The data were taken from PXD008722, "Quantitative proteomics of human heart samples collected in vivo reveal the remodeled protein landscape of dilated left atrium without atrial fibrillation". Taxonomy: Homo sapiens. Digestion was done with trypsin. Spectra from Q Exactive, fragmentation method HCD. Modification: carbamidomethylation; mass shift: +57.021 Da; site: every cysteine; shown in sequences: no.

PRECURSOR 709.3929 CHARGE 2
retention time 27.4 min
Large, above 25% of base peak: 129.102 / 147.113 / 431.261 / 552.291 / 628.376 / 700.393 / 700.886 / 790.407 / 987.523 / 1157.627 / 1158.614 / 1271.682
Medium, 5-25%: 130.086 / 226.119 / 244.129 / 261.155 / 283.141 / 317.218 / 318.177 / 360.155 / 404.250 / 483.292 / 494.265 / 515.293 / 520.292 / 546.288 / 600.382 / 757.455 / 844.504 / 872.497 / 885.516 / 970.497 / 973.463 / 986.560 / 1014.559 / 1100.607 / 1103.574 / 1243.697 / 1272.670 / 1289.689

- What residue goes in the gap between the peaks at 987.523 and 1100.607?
  The match is leucine or isoleucine (L/I): gap 113.084, residue mass 113.084.

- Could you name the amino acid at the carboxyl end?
  K = lysine.

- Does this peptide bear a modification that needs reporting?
  No modification to report.

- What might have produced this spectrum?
  RKTEIPFDLGNK, almost certain

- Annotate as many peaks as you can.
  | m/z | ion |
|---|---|
| 147.113 | y1 |
| 261.155 | y2 |
| 318.177 | y3 |
| 431.261 | y4 |
| 546.288 | y5 |
| 790.407 | y7 |
| 515.293 | b4 |
| 628.376 | b5 |
| 872.497 | b7 |
| 987.523 | b8 |
| 494.265 | b8(2+) |
| 1100.607 | b9 |
| 1157.627 | b10 |
| 1271.682 | b11 |
| 129.102 | y1-18 |
| 130.086 | y1-17 |
| 244.129 | y2-17 |
| 970.497 | b8-17 |
| 600.382 | a5 |
| 844.504 | a7 |
| 700.393 | prec-18(2+) |
| 700.886 | prec-17(2+) |
| 360.155 | int PFD |